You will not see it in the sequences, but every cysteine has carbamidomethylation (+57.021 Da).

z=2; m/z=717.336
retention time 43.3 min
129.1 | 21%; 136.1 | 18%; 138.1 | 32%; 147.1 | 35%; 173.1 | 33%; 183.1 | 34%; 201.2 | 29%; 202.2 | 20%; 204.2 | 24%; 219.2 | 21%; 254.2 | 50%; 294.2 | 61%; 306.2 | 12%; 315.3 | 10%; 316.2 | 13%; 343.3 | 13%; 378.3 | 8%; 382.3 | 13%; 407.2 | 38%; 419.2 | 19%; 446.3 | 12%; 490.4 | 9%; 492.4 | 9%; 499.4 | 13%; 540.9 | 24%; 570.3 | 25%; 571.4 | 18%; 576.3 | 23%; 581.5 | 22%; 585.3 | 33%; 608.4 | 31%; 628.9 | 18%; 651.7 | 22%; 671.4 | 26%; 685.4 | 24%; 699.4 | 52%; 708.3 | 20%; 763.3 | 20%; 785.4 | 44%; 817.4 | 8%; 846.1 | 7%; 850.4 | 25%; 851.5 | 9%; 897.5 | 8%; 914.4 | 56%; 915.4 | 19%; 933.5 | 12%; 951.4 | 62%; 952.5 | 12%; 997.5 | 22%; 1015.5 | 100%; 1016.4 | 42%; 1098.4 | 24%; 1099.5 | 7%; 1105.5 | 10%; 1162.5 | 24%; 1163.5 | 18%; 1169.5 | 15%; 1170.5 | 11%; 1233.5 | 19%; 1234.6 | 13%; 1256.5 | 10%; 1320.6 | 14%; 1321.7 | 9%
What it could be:
1. LSAM[+15.9949]TENTYLM[+15.9949]K | 99%
Formula: C60H100N14O22S2; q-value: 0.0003; Neutral mass: 1432.657 Da
Peak annotations: 129.1 y1-H2O, 136.1 imm(Y), 147.1 y1, 173.1 a2, 183.1 b2-H2O, 201.2 b2, 254.2 b3-H2O, 294.2 y2, 407.2 y3, 419.2 b4, 570.3 y4, 671.4 y5, 708.3 p-H2O++, 763.3 b7, 785.4 y6, 914.4 y7, 915.4 y7 13C, 997.5 y8-H2O, 1015.5 y8, 1016.4 y8 13C, 1162.5 y9, 1163.5 y9 13C, 1233.5 y10, 1234.6 y10 13C, 1320.6 y11, 1321.7 y11 13C

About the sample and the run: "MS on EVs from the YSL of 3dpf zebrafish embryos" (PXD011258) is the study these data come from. Sample organism: Danio rerio. The study characterises extracellular vesicles (exosomes) in zebrafish using CD63-pHluorin as a marker. EVs from cultured zebrafish fibroblasts were profiled first. Then EVs from dissociated 3 dpf embryos expressing CD63-pHluorin in the yolk syncytial layer were enriched by GFP-trap and compared with a background pull-down from non-expressing control embryos. Digestion enzyme: trypsin. Spectra were acquired by HCD fragmentation; the instrument was LTQ Orbitrap. Fragment m/z values are accurate only to about 0.5.